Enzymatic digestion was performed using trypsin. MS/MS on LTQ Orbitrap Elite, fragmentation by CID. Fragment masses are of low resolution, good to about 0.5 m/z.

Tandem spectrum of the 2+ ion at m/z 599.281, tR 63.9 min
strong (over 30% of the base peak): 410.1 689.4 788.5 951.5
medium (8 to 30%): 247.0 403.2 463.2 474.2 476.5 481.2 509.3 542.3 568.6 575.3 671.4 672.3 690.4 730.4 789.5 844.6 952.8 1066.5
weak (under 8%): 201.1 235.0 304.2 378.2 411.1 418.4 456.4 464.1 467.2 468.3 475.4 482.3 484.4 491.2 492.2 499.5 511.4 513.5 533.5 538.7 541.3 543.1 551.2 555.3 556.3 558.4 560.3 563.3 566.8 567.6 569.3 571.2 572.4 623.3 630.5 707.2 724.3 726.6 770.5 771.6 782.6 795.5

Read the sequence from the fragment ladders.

The precursor appears at m/z 599.281 with charge 2+; its neutral mass is 1196.547 Da.

Reading the y ions from the C-terminus, with water plus a proton (19.018) as the start:
y2 304.2: +285.2 = a gap consistent with E + R, or V + W
y3 403.2: +99.0 = V
y4 474.2: +71.0 = A
y5 575.3: +101.1 = T
y6 689.4: +114.1 = N
y7 788.5: +99.1 = V
y8 951.5: +163.0 = Y
y9 1066.5: +115.0 = D
Final y -> MH+: 131.1 = M

Here is the b series, read from the N-terminus and starting from a proton (1.007):
b2 247.0: +246.0 = a gap consistent with D + M, or F + V, or M(+15.99) + V
b3 410.1: +163.1 = Y
b4 509.3: +99.2 = V
b5 623.3: +114.0 = N
b6 724.3: +101.0 = T

Partial sequence: MDYVNTAV[gap 285.2].

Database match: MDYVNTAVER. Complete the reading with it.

285.2 Da is ER, whose residues add up to 285.144.
The peptide's calculated mass is 1196.550 Da.

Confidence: 99%
Annotation:
- 304.2: y2
- 403.2: y3
- 474.2: y4
- 575.3: y5
- 689.4: y6
- 788.5: y7
- 951.5: y8
- 476.5: y8^2+
- 1066.5: y9
- 247.0: b2
- 410.1: b3
- 509.3: b4
- 623.3: b5
- 724.3: b6
- 671.4: y6-18
- 770.5: y7-18
- 491.2: b4-18
- 707.2: b6-17
- 481.2: a4
- 411.1: b3 iso1
- 475.4: y4 iso1
- 690.4: y6 iso1
- 789.5: y7 iso1